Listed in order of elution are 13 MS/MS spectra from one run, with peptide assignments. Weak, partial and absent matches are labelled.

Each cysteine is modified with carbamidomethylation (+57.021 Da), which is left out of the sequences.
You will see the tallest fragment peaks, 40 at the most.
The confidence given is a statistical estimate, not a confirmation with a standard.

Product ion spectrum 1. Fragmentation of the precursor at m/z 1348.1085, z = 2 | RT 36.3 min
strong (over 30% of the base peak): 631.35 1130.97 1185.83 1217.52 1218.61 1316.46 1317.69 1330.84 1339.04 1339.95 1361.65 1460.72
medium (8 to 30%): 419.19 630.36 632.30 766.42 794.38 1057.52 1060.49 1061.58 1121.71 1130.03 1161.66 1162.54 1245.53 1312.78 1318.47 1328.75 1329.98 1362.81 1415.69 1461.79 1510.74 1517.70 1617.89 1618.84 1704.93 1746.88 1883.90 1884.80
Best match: QGIHPDYHETTVVCTCGNTFTTR picked at isotope +1 (0.80); or Q[Deamidated]GIHPDYHETTVVCTCGNTFTTR (0.05)
The extra dalton could be deamidation or an isotope peak.
Taxon: Cutibacterium granulosum
Peak labels (first sequence):
b4-NH3: 419.19
b6-H2O: 630.36
b6-NH3: 631.35
b6-NH3 13C: 632.30
b7-NH3: 794.38
y9: 1057.52
b9-NH3: 1060.49
y19(2+): 1130.03
b10-NH3: 1161.66
b10-NH3 13C: 1162.54
y10: 1217.52
y11: 1316.46
prec-H2O(2+): 1339.04
b12-NH3: 1361.65
b12-NH3 13C: 1362.81
y12: 1415.69
b13-NH3: 1460.72
b13-NH3 13C: 1461.79
y14: 1617.89
y14 13C: 1618.84
y15: 1746.88
y16: 1883.90
y16 13C: 1884.80

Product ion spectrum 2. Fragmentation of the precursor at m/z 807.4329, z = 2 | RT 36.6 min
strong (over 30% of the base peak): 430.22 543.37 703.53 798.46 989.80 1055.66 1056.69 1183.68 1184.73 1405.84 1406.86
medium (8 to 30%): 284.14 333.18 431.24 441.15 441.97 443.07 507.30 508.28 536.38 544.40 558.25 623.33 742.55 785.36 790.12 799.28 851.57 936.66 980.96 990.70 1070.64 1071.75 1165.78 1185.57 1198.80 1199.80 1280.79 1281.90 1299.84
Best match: MGGSPKPGSTAVLPWK picked at isotope +1 (0.85); or something else (0.15)
Chemical formula: C73H117N19O20S
Peak labels:
b4 or y2: 333.18
b5 or y3: 430.22
y4: 543.37
y4 13C: 544.40
b6: 558.25
y10: 1055.66
y10 13C: 1056.69
b12: 1070.64
b12 13C: 1071.75
y11-H2O or b13-H2O: 1165.78
y11: 1183.68
y11 13C: 1184.73
y12: 1280.79

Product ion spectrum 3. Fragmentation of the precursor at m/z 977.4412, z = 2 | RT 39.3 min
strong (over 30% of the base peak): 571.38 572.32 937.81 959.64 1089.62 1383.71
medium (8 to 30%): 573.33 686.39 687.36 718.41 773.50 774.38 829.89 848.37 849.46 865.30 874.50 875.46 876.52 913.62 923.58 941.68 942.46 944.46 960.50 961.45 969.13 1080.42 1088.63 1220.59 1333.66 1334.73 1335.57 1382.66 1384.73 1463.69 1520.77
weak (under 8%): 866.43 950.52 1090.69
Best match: NMTSGEGGMITTSDPEVAR picked at isotope +1 (0.85); or N[Deamidated]MTSGEGGMITTSDPEVAR (0.05)
The extra dalton could be deamidation or an isotope peak.
Chemical formula: C77H129N23O32S2
Peak labels (first sequence):
y5: 571.38
y5 13C: 572.32
y6: 686.39
y7: 773.50
b9-NH3: 848.37
b9: 865.30
y8: 874.50
a10: 950.52
y10: 1088.63
y13: 1333.66
b14: 1382.66

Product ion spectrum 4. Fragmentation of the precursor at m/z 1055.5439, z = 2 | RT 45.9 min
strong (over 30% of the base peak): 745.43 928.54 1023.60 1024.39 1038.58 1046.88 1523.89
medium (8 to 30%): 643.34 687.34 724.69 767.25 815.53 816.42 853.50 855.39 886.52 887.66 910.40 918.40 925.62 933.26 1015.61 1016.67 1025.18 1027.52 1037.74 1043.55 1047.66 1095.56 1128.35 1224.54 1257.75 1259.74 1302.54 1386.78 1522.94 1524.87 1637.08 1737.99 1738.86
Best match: M[Oxidation]PQTLHEQ[Deamidated]IEAAGGQILTR (0.90)
Chemical formula: C89H148N26O31S
Peak labels:
y6: 687.34
y8: 815.53
b7: 853.50
y9: 886.52
y10: 1015.61
prec-H2O(2+): 1046.88
b9: 1095.56
b10: 1224.54
y12: 1257.75
y13: 1386.78
y14: 1523.89
y14 13C: 1524.87
y15: 1637.08
y16: 1737.99
y16 13C: 1738.86

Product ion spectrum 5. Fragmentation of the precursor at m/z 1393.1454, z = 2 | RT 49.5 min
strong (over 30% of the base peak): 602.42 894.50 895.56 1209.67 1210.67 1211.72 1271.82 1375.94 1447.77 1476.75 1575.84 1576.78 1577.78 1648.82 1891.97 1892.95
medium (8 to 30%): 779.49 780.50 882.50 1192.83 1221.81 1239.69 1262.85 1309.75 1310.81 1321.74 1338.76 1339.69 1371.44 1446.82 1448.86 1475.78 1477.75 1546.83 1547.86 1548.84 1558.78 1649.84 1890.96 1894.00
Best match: KFLTSSDDGWTAHEPTETYSWTPK picked at isotope +1 (0.90)
Chemical formula: C126H178N30O42
Peak labels:
b7: 779.49
y7: 882.50
b8: 894.50
b8 13C: 895.56
y10: 1209.67
a11: 1210.67
b12: 1309.75
b23-H2O(2+): 1310.81
y11-NH3: 1321.74
y11: 1338.76
b13: 1446.82
y12: 1475.78
y13: 1546.83
b14-NH3: 1558.78
b14: 1575.84
y16: 1890.96

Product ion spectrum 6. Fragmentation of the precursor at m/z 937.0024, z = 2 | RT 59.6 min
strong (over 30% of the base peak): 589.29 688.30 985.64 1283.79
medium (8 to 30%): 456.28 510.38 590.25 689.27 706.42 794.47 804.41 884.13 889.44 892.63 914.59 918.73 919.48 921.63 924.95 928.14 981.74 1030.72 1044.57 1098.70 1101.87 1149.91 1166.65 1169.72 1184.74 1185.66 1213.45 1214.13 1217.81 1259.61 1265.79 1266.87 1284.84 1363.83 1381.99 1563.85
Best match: LTSQIAGGTELIVPMGER picked at isotope +1 (0.60); or something else (0.40)
Peak labels:
y5: 589.29
y5 13C: 590.25
y6: 688.30
y6 13C: 689.27
y8: 914.59
b12-H2O: 1166.65
b12: 1184.74
b13-H2O: 1265.79
b13: 1283.79
b13 13C: 1284.84
b14-NH3: 1363.83

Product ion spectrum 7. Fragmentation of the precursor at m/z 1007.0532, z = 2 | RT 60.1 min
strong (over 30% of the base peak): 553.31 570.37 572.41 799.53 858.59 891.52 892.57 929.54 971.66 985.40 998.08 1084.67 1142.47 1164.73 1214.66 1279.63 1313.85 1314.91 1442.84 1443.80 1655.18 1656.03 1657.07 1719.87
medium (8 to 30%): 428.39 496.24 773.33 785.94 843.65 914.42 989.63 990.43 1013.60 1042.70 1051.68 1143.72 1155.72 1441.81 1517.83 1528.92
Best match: KAGTPDEPLVLGFDAAGVVR picked at isotope +1 (0.80); or something else (0.20)
Peak labels:
b6-NH3: 553.31
b6: 570.37
y6: 572.41
y9: 891.52
y9 13C: 892.57
y13: 1313.85
y13 13C: 1314.91
y14: 1442.84
y14 13C: 1443.80

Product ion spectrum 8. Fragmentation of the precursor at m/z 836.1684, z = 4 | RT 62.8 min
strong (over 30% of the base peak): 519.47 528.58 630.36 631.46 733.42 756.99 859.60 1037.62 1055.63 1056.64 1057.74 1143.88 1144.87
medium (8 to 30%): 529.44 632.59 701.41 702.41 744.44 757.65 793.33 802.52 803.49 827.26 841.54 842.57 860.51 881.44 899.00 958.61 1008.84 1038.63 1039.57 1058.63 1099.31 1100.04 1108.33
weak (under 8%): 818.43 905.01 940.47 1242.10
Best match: FEDDMSKPVSEVMTHAPLVTAPVGTAPSDALK picked at isotope +1 (0.90)
Chemical formula: C146H234N36O49S2
Taxon: Cutibacterium granulosum
Peak labels:
y11(2+): 528.58
y6: 630.36
y6 13C: 631.46
y7: 701.41
y7 13C: 702.41
y8: 802.52
y9: 859.60
y9 13C: 860.51
y10-H2O: 940.47
y10: 958.61
y11-H2O: 1037.62
y11: 1055.63
y11 13C: 1056.64
b20-H2O(2+): 1099.31
b20(2+): 1108.33
b21(2+): 1143.88
b23(2+): 1242.10

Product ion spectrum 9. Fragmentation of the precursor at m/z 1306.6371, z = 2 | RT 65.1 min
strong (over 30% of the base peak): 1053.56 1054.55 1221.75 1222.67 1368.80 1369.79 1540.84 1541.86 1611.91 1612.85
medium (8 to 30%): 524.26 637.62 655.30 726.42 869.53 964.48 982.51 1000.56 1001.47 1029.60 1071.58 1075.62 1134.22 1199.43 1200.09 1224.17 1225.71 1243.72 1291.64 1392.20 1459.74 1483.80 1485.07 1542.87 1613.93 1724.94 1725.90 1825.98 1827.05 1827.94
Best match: VDMPETLTLAGDFPAPTQEQWHK picked at isotope +1 (0.90)
Chemical formula: C117H175N29O37S
Peak labels:
b6-H2O: 655.30
b8-H2O: 869.53
b9-H2O: 982.51
b9: 1000.56
b9 13C: 1001.47
y8: 1053.56
y8 13C: 1054.55
b10: 1071.58
y21(2+): 1199.43
y10: 1221.75
y10 13C: 1222.67
b12-H2O: 1225.71
b12: 1243.72
y11: 1368.80
y12: 1483.80
y13: 1540.84
y14: 1611.91
y14 13C: 1612.85
y15: 1724.94
y16: 1825.98
y16 13C: 1827.05

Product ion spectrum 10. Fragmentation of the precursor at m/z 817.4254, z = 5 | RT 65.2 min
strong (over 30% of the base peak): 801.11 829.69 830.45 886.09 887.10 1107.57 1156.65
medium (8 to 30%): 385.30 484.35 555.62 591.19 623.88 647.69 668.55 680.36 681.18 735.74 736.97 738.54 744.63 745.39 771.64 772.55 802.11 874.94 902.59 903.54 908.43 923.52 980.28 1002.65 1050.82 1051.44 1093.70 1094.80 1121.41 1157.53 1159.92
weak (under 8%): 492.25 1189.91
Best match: VLHGAGVDTCAIVPAHCEDPLVIGLQNDDIPHLAVPIR picked at isotope +1 (0.80); or VLHGAGVDTCAIVPAHCEDPLVIGLQN[Deamidated]DDIPHLAVPIR (0.05); or something else (0.15)
The extra dalton could be deamidation or an isotope peak.
Taxon: Cutibacterium granulosum
Peak labels (first sequence):
y3: 385.30
y4: 484.35
y5: 555.62
b13(2+): 647.69
y6: 668.55
y12(2+): 680.36
b21(3+): 738.54
y13(2+): 744.63
b22(3+): 771.64
y14(2+): 801.11
y15(2+): 829.69
y16(2+): 886.09
y8: 902.59
y8 13C: 903.54
b20(2+): 1050.82
b22(2+): 1156.65

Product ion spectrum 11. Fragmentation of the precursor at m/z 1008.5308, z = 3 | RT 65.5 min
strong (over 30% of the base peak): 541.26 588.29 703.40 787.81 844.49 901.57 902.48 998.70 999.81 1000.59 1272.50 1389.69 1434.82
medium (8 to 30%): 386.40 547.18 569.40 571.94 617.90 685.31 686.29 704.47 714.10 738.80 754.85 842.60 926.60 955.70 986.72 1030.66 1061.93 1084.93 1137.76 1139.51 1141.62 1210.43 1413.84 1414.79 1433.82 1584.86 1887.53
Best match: RSQLQQTLESLELCQAHVGGLVLTDAR picked at isotope +1 (0.95)
Chemical formula: C127H216N40O43S
Peak labels:
y11(2+): 569.40
y7: 787.81
b7: 842.60
y8: 844.49
y9: 901.57
y9 13C: 902.48
y17(2+): 926.60
b8: 955.70
y10: 1000.59
b18(2+): 1061.93
y11: 1137.76
y21(2+): 1141.62
b23-H2O(2+): 1272.50
b25(2+): 1389.69
b12: 1413.84
b12 13C: 1414.79
y26(2+): 1433.82

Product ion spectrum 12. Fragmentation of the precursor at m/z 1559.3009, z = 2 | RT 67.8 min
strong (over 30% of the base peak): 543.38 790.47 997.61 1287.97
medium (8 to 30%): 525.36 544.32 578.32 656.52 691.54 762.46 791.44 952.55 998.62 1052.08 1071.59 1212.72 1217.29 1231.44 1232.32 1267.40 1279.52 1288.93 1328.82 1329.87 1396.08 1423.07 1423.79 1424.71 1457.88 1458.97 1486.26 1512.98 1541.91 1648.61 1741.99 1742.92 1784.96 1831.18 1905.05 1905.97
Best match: YREEIVPALQEEFHYTNPMLIPGLEK picked at isotope +1 (0.85); or something else (0.15)
Chemical formula: C143H218N34O42S
Taxon: Cutibacterium granulosum
Peak labels:
y5-H2O: 525.36
y5: 543.38
y5 13C: 544.32
b4: 578.32
y6: 656.52
b5: 691.54
a6: 762.46
b6: 790.47
b6 13C: 791.44
y9: 997.61
y9 13C: 998.62
b9: 1071.59
y11: 1212.72
b20(2+): 1231.44
b21(2+): 1287.97
b11: 1328.82
b11 13C: 1329.87
b12: 1457.88
b12 13C: 1458.97
y13: 1512.98
b14: 1741.99
b15: 1905.05
b15 13C: 1905.97

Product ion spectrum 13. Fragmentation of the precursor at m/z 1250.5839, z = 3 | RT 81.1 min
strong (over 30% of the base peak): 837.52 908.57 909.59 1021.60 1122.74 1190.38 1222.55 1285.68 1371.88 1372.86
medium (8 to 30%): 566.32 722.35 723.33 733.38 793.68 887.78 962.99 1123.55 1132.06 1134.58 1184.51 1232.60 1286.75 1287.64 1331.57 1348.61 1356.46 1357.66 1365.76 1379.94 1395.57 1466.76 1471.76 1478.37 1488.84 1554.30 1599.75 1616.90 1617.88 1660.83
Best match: WNSISISGYHMQEAGATADIEMAYTLADGVDYIR picked at isotope +1 (0.80); or something else (0.20)
Peak labels:
y4: 566.32
y6: 722.35
y6 13C: 723.33
y7: 837.52
y8: 908.57
y8 13C: 909.59
y9: 1021.60
y10: 1122.74
y10 13C: 1123.55
b23(2+): 1232.60
y11: 1285.68
y11 13C: 1286.75
y14-NH3: 1599.75
y14: 1616.90

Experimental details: Sample origin: Cutibacterium granulosum DSM 20700. Digestion of the proteins employed trypsin. Instrument: Orbitrap Fusion Lumos, CID. MS2 resolution: low (0.5 m/z tolerance).